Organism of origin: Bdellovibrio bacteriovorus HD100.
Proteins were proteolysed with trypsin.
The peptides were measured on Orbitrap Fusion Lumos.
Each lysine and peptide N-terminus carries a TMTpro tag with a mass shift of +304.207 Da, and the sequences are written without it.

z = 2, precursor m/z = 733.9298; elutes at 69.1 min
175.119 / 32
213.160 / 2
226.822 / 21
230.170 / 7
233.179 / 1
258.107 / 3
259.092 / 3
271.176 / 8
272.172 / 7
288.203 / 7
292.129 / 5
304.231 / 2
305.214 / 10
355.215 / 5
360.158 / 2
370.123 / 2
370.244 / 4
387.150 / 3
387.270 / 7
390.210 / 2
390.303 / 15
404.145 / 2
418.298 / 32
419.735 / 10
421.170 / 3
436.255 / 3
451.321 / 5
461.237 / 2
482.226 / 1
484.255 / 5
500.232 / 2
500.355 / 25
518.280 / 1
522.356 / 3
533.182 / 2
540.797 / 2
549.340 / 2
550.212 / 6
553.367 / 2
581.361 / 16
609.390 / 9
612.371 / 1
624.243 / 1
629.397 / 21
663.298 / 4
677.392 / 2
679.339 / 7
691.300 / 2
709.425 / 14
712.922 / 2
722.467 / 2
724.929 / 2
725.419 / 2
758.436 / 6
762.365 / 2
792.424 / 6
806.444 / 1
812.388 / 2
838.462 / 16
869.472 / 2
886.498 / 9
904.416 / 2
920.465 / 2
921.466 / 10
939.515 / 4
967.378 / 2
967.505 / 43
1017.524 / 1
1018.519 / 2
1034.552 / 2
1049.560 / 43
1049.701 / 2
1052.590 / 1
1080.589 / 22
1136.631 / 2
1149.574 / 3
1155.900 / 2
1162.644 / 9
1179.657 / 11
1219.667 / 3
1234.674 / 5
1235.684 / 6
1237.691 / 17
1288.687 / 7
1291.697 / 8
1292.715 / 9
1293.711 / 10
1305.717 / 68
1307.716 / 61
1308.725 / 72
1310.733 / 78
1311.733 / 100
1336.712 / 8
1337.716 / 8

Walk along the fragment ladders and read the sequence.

The uncharged mass of the precursor at m/z 733.9298 (2+) is 1465.845 Da.

From the C-terminus, the y series, with water plus one proton (19.018) as its origin:
y1 175.119: +156.101 = R
y2 288.203: +113.084 = L/I
y3 387.270: +99.067 = V
y4 500.355: +113.085 = L/I
y5 629.397: +129.042 = E
y6 758.436: +129.039 = E
y7 886.498: +128.062 = Q
y8 1049.560: +163.062 = Y
Gap from the last y ion to MH+: 417.29 = L/I with the terminal +304.21

b series, reading in from the N-terminus, initial value a proton (1.007):
b1 418.298: +417.291 = L/I with the terminal +304.21
b2 581.361: +163.063 = Y
b3 709.425: +128.064 = Q
b4 838.462: +129.037 = E
b5 967.505: +129.043 = E
b6 1080.589: +113.084 = L/I
b7 1179.657: +99.068 = V
Delta mass, final b ion to full peptide (MH+ minus water): 269.18 = a gap, perhaps L/I + R

So the match is IYQEEIVLR, and its mass works out to 1465.847 Da. The steps do not tell L from I, so the letters chosen there are not shown by the ladders.

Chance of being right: 99%
Labelled peaks:
175.119	y1
271.176	y2-NH3
288.203	y2
305.214	whole tag
370.244	y3-NH3
387.150	int QEE
387.270	y3
390.303	a1
418.298	b1
421.170	int YQE
500.232	int QEEI
500.355	y4
550.212	int YQEE
553.367	a2
581.361	b2
612.371	y5-NH3
629.397	y5
709.425	b3
724.929	prec-H2O 2+
725.419	prec-NH3 2+
758.436	y6
838.462	b4
869.472	y7-NH3
886.498	y7
939.515	a5
967.505	b5
1049.560	y8
1052.590	a6
1080.589	b6
1179.657	b7